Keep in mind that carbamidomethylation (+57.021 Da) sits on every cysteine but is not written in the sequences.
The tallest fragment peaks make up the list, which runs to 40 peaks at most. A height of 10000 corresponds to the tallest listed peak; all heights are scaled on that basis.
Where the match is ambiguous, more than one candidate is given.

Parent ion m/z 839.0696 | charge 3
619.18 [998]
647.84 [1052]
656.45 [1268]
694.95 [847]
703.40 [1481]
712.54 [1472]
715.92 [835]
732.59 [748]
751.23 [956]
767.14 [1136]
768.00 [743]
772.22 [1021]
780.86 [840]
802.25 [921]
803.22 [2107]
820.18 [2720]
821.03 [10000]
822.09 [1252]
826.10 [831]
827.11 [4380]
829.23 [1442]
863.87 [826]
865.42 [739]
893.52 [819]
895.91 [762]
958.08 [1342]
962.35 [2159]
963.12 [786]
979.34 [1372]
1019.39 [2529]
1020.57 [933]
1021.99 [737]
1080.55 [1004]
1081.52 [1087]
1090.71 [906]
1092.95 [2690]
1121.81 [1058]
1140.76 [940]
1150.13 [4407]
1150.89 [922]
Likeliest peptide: SEGGFDPNAVATAAILDSSASTINGK plus a sodium ion in place of a proton (+21.982 Da), site not determined
Confidence: 0.40
Alternatives: none found
Observed mass: 2514.187 Da
Interpreted peaks: 1121.81 -> y23^2+, 1150.13 -> y24^2+, 1090.71 -> b23-18^2+, 712.54 -> b15^2+ or b7, 979.34 -> y10 or b10-17

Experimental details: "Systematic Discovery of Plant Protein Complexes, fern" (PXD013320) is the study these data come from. The origin of the sample is Ceratopteris richardii. Conditions of this sample: run type: fraction series; material: frond extract; extract: native extract, size exclusion chromatography. The protease here was trypsin. For these measurements the instrument was Orbitrap Fusion. Expect fragment mass errors of up to 0.5 m/z.